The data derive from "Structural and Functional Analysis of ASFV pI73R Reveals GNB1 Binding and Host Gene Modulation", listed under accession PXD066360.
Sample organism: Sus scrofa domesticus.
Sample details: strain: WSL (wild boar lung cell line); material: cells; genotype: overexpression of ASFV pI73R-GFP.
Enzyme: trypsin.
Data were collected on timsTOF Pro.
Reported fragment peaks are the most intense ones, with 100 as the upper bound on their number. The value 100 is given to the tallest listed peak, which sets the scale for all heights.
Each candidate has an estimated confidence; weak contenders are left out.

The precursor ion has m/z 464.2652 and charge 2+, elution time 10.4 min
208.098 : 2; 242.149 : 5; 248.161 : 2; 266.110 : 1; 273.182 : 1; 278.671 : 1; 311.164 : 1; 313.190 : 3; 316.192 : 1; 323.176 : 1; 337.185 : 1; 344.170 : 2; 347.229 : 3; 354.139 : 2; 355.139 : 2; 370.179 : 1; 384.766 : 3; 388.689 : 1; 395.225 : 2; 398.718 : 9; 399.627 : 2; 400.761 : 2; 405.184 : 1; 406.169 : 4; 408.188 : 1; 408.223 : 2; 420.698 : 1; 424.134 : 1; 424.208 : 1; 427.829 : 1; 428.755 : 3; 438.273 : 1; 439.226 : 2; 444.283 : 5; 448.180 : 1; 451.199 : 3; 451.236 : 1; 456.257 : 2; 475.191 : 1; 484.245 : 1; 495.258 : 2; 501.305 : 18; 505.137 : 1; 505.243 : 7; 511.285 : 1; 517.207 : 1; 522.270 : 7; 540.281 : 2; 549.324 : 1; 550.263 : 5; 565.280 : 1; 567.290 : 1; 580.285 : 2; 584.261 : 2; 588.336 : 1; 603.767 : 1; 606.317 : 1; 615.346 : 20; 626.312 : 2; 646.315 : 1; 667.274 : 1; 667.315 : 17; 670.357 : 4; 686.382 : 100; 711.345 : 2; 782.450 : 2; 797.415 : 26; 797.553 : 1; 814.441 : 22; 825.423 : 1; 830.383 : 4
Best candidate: LQANGPVTK
Certainty: 99%
Modifications: none
Formula: C40H70N12O13
Calculated mass: 926.5185 Da
Intensity explained: 64%
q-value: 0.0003
Neutral mass: 926.516 Da
Stretches of unproven order: T8-K9
Explained peaks: 242.149 [b2] | 248.161 [y2] | 313.190 [b3] | 347.229 [y3] | 398.718 [y8-H2O++] | 444.283 [y4] | 456.257 [a5] | 484.245 [b5] | 501.305 [y5] | 615.346 [y6] | 686.382 [y7] | 797.415 [y8-NH3] | 814.441 [y8]